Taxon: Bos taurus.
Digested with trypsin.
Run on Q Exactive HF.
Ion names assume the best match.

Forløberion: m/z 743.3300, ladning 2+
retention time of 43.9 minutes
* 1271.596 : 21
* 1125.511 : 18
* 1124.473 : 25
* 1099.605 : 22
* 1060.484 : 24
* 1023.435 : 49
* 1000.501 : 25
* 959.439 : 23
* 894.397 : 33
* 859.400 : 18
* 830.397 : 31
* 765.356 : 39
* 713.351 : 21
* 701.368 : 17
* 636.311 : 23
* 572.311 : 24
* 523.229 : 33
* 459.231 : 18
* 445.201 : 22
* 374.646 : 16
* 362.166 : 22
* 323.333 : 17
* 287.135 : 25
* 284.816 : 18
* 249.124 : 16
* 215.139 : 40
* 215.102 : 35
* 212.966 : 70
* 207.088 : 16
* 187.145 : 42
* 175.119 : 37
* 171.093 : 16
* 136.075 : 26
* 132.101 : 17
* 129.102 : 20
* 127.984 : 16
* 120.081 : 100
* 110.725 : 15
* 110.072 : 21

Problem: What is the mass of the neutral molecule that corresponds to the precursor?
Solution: Subtract 1.00728 from the m/z and multiply the result by 2: 1484.645 Da.

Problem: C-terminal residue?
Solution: Arginine (R)

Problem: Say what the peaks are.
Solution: y1 at 175.119, y4 at 523.229, y5 at 636.311, y6 at 765.356, y7 at 894.397, y8 at 1023.435, b2 at 215.102, y4-CH4SO at 459.231, y5-CH4SO at 572.311, y7-CH4SO at 830.397, y8-CH4SO at 959.439, y9-CH4SO at 1060.484, immonium F at 120.081

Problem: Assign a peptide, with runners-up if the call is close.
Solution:
1. VDFTEEEISNM(+15.99)R	firm, 99%

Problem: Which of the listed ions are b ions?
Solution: b2.

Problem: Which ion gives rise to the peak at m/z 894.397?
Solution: m/z 894.397, ion y7, the last 7 residues (EEISNMR), charge 1+.